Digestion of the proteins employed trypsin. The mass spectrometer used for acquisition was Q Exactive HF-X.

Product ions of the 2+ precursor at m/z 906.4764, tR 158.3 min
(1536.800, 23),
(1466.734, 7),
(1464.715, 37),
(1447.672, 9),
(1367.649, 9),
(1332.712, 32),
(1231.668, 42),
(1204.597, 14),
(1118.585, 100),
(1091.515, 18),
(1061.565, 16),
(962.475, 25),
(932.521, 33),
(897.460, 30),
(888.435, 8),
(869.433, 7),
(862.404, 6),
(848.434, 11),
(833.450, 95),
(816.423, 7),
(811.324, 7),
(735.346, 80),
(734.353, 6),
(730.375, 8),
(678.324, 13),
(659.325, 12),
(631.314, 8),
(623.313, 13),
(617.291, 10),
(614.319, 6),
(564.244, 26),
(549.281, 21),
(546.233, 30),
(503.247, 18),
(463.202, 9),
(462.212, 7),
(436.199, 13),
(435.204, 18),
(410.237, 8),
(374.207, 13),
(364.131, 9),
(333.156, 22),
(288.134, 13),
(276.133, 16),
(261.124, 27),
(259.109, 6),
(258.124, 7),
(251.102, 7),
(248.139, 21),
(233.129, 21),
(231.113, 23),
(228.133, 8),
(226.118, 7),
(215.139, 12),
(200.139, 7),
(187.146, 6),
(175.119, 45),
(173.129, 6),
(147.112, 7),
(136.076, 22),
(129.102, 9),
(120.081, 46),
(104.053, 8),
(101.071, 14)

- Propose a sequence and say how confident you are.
  QFGFTLGEVPISFVDR
Est. probability: 90%

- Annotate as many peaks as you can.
  - 101.071: a1+
- 120.081: immonium F
- 175.119: y1+
- 187.146: internal TL-CO
- 215.139: internal TL
- 248.139: a2+
- 258.124: b2-H2O+
- 259.109: b2-NH3+
- 276.133: b2+
- 333.156: b3+
- 462.212: b4-H2O+
- 463.202: b4-NH3+
- 564.244: b5-NH3+
- 623.313: y5+
- 734.353: b7-NH3+
- 816.423: y7-NH3+
- 833.450: y7+
- 862.404: b8-H2O+
- 897.460: precursor-H2O++
- 932.521: y8+
- 1061.565: y9+
- 1118.585: y10+
- 1231.668: y11+
- 1332.712: y12+
- 1536.800: y14+